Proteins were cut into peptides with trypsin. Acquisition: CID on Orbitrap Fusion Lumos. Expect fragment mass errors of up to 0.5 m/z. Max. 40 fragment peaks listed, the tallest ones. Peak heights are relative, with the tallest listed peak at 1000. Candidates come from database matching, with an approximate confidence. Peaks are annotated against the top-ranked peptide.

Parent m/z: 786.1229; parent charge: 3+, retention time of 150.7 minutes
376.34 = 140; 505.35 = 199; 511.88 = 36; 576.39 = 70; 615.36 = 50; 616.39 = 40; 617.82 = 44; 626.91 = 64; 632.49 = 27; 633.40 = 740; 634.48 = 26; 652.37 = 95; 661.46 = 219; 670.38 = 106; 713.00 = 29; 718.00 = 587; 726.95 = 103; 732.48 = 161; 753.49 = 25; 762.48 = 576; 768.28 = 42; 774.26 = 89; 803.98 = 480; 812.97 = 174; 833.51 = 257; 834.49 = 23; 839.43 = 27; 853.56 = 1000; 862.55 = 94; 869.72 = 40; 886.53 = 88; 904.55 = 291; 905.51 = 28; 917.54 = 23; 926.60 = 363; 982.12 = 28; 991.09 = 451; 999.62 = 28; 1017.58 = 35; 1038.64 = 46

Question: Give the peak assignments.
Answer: 376.34 y1 +K[+229.1629] | 505.35 y2 +E | 633.40 y3 +Q | 732.48 y4 +V | 833.51 y5 +T | 904.55 y6 +A | 1017.58 y7 +I | 511.88 b7++ | 576.39 b8++ +E | 626.91 b9++ +T | 670.38 b10++ +S | 726.95 b11++ +I | 762.48 b12++ +A | 812.97 b13++ +T | 862.55 b14++ +V | 926.60 b15++ +Q | 991.09 b16++ +E | 615.36 y3-H2O | 886.53 y6-H2O | 999.62 y7-H2O | 661.46 b10-H2O++ | 718.00 b11-H2O++ | 803.98 b13-H2O++ | 853.56 b14-H2O++ | 917.54 b15-H2O++ | 982.12 b16-H2O++ | 634.48 y3 isotope | 834.49 y5 isotope | 905.51 y6 isotope

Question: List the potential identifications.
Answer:
* [+229.1629]-LHTLSQIETSIATVQEK[+229.1629] (prob. 0.99)

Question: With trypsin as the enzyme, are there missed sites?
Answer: No missed cleavages.

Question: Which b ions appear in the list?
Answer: b7, b8, b9, b10, b11, b12, b13, b14, b15 and b16.